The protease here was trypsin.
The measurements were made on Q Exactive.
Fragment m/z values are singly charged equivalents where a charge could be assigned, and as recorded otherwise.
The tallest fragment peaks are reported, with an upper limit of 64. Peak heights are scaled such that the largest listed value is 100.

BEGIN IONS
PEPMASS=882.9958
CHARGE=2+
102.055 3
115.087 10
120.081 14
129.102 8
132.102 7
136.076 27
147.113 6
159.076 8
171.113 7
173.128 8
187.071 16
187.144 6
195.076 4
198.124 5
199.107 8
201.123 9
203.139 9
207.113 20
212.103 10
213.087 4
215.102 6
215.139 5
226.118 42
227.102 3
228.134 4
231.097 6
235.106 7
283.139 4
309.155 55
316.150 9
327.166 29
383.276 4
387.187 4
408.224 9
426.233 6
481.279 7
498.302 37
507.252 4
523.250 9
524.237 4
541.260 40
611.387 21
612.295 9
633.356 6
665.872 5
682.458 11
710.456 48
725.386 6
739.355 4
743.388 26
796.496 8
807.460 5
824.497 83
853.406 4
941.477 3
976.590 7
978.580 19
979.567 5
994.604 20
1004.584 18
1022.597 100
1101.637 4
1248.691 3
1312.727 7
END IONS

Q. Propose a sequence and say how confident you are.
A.
- RLIDIVNPTPQTVDAL [0.99]

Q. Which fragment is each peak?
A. 132.102 = y1, 203.139 = y2, 743.388 = y7, 383.276 = b3, 498.302 = b4, 611.387 = b5, 710.456 = b6, 824.497 = b7, 1022.597 = b9, 725.386 = y7-H2O, 481.279 = b4-NH3, 1004.584 = b9-H2O, 1101.637 = b10-H2O, 665.872 = b12-H2O++, 682.458 = a6, 994.604 = a9, 159.076 = int(DA-CO), 171.113 = int(PT-CO), 173.128 = int(TV-CO), 187.071 = int(DA), 198.124 = int(PQ-CO), 199.107 = int(PT), 201.123 = int(TV), 212.103 = int(NP), 215.102 = int(VD), 226.118 = int(PQ), 309.155 = int(TPQ-H2O), 316.150 = int(TVD), 327.166 = int(TPQ), 387.187 = int(TVDA), 426.233 = int(PQTV), 541.260 = int(PQTVD), 612.295 = int(PQTVDA)

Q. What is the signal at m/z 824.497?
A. That peak, m/z 824.497, is b7: the first 7 residues (RLIDIVN), charge 1+.

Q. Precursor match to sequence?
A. Against the calculated m/z of 882.9964, the error is -0.6 ppm.